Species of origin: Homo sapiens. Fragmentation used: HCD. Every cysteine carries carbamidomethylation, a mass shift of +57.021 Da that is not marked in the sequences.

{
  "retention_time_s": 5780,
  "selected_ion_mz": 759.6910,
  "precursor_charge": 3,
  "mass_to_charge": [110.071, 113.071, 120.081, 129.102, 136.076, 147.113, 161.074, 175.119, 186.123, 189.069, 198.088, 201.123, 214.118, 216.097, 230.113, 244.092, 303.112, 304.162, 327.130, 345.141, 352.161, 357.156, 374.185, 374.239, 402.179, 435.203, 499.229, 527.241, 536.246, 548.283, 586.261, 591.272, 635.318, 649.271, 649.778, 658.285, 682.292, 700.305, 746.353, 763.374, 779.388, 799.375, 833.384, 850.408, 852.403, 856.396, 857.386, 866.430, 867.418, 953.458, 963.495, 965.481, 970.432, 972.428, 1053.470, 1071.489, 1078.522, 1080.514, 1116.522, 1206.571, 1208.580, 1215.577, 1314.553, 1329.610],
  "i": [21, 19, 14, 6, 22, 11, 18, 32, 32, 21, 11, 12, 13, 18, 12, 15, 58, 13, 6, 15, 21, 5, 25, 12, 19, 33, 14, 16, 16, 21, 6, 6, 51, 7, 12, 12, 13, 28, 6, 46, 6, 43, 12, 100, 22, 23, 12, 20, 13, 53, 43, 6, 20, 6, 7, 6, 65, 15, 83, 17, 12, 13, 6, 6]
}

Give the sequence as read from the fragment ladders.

The precursor's neutral mass is 2276.051 Da, given m/z 759.6910 and charge 3+.

We read the y series from the C-terminus, starting from water plus a proton (19.018):
y1 175.119: +156.101 = R
y2 304.162: +129.043 = E
y3 435.203: +131.041 = M
y4 548.283: +113.080 = L/I
y5 635.318: +87.035 = S
y6 763.374: +128.056 = Q
y7 850.408: +87.034 = S
y8 963.495: +113.087 = L/I
y9 1078.522: +115.027 = D
y10 1206.571: +128.049 = Q
Last y ion to whole peptide (MH+): 1070.49 = a gap (residues unknown)

b ladder as read from the N-terminus, with a proton (1.007) as the base:
b 352.161: +351.154 = a gap (residues unknown)
b 499.229: +147.068 = F
b 586.261: +87.032 = S
b 700.305: +114.044 = N
b 799.375: +99.070 = V
b 856.396: +57.021 = G
b 970.432: +114.036 = N
b 1071.489: +101.057 = T

From these steps alone: (351.154 Da)FSNVGNTQDLSQSLMER. Mass does not tell L from I, so L stands for either.

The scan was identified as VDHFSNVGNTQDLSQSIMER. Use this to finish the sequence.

351.154: VDH, 351.154 by calculation
Its calculated mass is 2276.049 Da, and the precursor gives 2276.051.

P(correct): 99%
Assignments:
immonium H 110.071
immonium F 120.081
y1 175.119
int. NV-CO 186.123
int. NT-H2O 198.088
int. LS 201.123
int. NV 214.118
int. NT 216.097
int. TQ 230.113
int. QD 244.092
y2 304.162
int. TQD-H2O 327.130
int. TQD 345.141
b3 352.161
y3 435.203
b4 499.229
b10-H2O++ 527.241
b10++ 536.246
y4 548.283
b5 586.261
b11-H2O++ 591.272
y5 635.318
b12-NH3++ 649.271
b6-H2O 682.292
b6 700.305
y6-NH3 746.353
y6 763.374
b7 799.375
y7-NH3 833.384
y7 850.408
b8 856.396
y8 963.495
b9 970.432
b10-H2O 1053.470
b10 1071.489
y9 1078.522
y10 1206.571
b12 1314.553